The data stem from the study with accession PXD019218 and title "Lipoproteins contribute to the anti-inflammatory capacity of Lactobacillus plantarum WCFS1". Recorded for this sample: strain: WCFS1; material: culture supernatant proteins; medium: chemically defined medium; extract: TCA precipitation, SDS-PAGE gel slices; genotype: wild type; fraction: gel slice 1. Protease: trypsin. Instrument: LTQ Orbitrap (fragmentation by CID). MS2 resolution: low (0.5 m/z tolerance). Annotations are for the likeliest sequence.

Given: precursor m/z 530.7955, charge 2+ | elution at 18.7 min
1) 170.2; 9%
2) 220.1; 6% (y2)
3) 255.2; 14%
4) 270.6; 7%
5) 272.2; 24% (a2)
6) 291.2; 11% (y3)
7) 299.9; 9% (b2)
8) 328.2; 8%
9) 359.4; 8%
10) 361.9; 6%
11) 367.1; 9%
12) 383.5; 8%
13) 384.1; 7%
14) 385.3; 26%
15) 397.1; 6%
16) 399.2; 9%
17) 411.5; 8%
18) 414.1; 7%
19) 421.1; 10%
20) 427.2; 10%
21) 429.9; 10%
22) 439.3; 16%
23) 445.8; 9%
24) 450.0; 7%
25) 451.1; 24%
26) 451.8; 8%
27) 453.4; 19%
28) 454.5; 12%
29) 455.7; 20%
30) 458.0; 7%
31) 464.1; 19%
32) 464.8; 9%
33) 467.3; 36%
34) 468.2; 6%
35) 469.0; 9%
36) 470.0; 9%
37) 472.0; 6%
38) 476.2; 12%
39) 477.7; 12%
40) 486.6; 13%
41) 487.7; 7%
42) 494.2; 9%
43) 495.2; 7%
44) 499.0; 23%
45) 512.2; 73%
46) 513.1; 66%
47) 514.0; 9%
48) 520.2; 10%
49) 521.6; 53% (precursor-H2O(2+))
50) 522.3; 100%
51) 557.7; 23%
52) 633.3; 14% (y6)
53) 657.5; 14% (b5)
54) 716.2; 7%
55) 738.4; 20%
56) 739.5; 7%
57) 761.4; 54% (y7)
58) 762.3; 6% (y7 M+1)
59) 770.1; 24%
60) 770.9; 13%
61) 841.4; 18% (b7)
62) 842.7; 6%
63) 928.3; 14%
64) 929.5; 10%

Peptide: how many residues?
Its length is 9 residues.

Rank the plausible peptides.
WIKQTIASN [0.95]

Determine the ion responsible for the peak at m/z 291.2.
At m/z 291.2 the ion is y3, which denotes the last 3 residues (ASN), charge 1+.

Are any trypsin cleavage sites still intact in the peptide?
Yes, 1: after K3.